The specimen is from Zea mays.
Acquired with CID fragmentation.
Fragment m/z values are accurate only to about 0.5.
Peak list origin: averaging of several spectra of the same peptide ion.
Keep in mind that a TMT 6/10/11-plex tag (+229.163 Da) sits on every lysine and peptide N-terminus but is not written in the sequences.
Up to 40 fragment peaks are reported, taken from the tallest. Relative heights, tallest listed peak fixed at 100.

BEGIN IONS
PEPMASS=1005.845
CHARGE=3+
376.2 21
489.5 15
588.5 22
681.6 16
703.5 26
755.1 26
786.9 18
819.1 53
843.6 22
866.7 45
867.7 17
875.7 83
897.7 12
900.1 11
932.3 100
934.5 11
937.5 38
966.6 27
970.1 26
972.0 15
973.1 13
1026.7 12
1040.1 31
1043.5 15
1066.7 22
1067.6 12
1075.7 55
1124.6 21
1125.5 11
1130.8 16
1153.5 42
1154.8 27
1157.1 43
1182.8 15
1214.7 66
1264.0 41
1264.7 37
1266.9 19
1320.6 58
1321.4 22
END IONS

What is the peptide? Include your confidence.
M(+15.99)VHNGIEYGDM(+15.99)QLISEAYDVLK
Probability: 0.95

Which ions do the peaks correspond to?
  376.2 y1
  489.5 y2
  588.5 y3
  681.6 b10++
  703.5 y4
  819.1 b12++
  866.7 y5
  867.7 y5 isotope
  875.7 b13++
  897.7 b6
  932.3 b14++
  937.5 y6
  966.6 b15-H2O++
  1026.7 b7
  1040.1 b16++
  1066.7 y7 or b17-H2O++
  1075.7 b17++
  1153.5 y8
  1157.1 b18++
  1214.7 b19++
  1264.0 b20++
  1266.9 y9
  1320.6 b21++ or y21++

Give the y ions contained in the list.
y1, y2, y3, y4, y5, y6, y8 and y9.

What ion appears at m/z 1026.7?
The signal at m/z 1026.7 corresponds to b7, namely the first 7 residues (MVHNGIE), charge 1+.

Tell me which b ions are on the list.
b6, b7, b10, b12, b13, b14, b16, b17, b18, b19 and b20.